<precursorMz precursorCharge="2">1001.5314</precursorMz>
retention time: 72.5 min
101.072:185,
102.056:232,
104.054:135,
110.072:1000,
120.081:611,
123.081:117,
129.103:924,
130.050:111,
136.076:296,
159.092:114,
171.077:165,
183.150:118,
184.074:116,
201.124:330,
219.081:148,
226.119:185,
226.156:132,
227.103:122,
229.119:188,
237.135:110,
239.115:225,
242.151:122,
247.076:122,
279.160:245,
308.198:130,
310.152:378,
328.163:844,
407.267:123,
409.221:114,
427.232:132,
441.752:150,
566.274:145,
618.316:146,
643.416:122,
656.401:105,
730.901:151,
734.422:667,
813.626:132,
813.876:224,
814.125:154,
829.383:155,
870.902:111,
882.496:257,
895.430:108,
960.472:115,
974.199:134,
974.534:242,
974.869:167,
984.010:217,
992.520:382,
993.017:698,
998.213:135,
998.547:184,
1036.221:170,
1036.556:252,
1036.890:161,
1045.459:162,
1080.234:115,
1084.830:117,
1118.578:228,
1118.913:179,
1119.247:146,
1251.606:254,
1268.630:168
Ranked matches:
  QLGFHSIELNEPPLVHTA: about even, 60%
  other: about even, 40%
Ion assignments:
a1	101.072
imm E	102.056
imm H	110.072
imm F	120.081
int(SI)	201.124
int(EP)	227.103
int(VH)	237.135
int(HT)	239.115
b2	242.151
int(PPL)	308.198
y3-18	310.152
y3	328.163
int(PPLV)	407.267
y4-18	409.221
y4	427.232
b5-17	566.274
y7	734.422
b8-17	895.430
parent-18^2	992.520
parent-17^2	993.017
b11-17	1251.606
b11	1268.630

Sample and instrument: The sample is from Mus musculus. Sample details: material: brain; strain: C57BL/KS; genotype: Lepr db/+; health: lean control; time: age 15 weeks. These peptides were analyzed without prior protease digestion. For these spectra the fragmentation method was HCD.